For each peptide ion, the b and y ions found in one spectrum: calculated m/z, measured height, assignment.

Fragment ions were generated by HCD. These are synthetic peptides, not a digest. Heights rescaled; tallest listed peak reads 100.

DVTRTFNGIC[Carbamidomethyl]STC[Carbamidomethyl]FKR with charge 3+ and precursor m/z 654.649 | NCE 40
175.119 (80) [y1]
215.103 (17) [b2]
303.214 (13) [y2]
305.660 (6) [y4^2]
356.184 (6) [y5^2]
446.220 (6) [b8^2]
450.282 (20) [y3]
472.251 (12) [b4]
479.715 (6) [y7^2]
573.299 (11) [b5]
610.313 (31) [y4]
711.361 (29) [y5]
720.367 (16) [b6]
798.393 (57) [y6]
834.410 (16) [b7]
874.422 (15) [y14^2]
891.432 (100) [b8]
958.423 (94) [y7]
1071.507 (3) [y8]
1128.529 (3) [y9]

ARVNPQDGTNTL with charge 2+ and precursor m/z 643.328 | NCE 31
132.102 (8) [y1]
228.146 (10) [b2]
233.150 (30) [y2]
327.214 (7) [b3]
333.688 (2) [b6^2]
347.193 (3) [y3]
391.201 (4) [b7^2]
419.712 (7) [b8^2]
441.257 (100) [b4]
448.240 (2) [y4]
470.236 (6) [b9^2]
527.257 (5) [b10^2]
538.310 (2) [b5]
577.781 (23) [b11^2]
620.289 (2) [y6]
666.368 (48) [b6]
781.395 (61) [b7]
838.417 (26) [b8]
845.400 (12) [y8]
939.464 (48) [b9]
1053.507 (48) [b10]
1154.555 (7) [b11]

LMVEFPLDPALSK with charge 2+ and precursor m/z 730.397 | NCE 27
234.145 (5) [y2]
245.132 (55) [b2]
344.200 (16) [b3]
347.229 (2) [y3]
420.745 (8) [y8^2]
473.243 (18) [b4]
494.279 (17) [y9^2]
515.319 (35) [y5]
608.335 (4) [y11^2]
620.311 (9) [b5]
630.346 (5) [y6]
743.430 (4) [y7]
840.483 (100) [y8]
987.551 (38) [y9]
1116.594 (25) [y10]
1215.662 (21) [y11]

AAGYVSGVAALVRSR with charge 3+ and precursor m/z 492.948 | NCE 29
143.081 (20) [b2]
175.119 (1) [y1]
200.103 (10) [b3]
363.166 (6) [b4]
386.743 (2) [y7^2]
436.277 (2) [y8^2]
462.235 (2) [b5]
464.788 (18) [y9^2]
508.304 (89) [y10^2]
557.838 (85) [y11^2]
639.370 (15) [y12^2]
667.881 (100) [y13^2]
703.399 (10) [y14^2]

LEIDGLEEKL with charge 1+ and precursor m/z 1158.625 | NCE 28
243.134 (22) [b2]
260.197 (17) [y2]
356.218 (7) [b3]
389.239 (17) [y3]
471.245 (11) [b4]
518.282 (36) [y4]
528.266 (68) [b5]
631.366 (11) [y5]
641.350 (36) [b6]
688.388 (100) [y6]
770.393 (45) [b7]
803.415 (35) [y7]
899.436 (46) [b8]
916.499 (43) [y8]
1027.531 (37) [b9]
1045.541 (23) [y9]

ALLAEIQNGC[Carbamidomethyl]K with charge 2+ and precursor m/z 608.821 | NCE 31
147.113 (11) [y1]
185.128 (96) [b2]
298.213 (37) [b3]
307.143 (7) [y2]
364.165 (16) [y3]
369.250 (8) [b4]
460.219 (2) [y8^2]
478.208 (29) [y4]
498.292 (6) [b5]
516.761 (6) [y9^2]
606.266 (28) [y5]
611.376 (1) [b6]
719.350 (45) [y6]
848.393 (65) [y7]
919.430 (100) [y8]
1032.514 (48) [y9]

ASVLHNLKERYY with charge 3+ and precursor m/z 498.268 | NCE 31
159.076 (18) [b2]
182.081 (3) [y1]
258.145 (3) [b3]
345.145 (1) [y2]
379.695 (1) [y5^2]
493.259 (9) [y7^2]
501.246 (6) [y3]
508.288 (1) [b5]
561.788 (100) [y8^2]
618.330 (100) [y9^2]
622.331 (2) [b6]
630.288 (17) [y4]
667.864 (56) [y10^2]
711.380 (62) [y11^2]
735.415 (2) [b7]
758.383 (14) [y5]
871.467 (11) [y6]
985.510 (26) [y7]
1122.569 (6) [y8]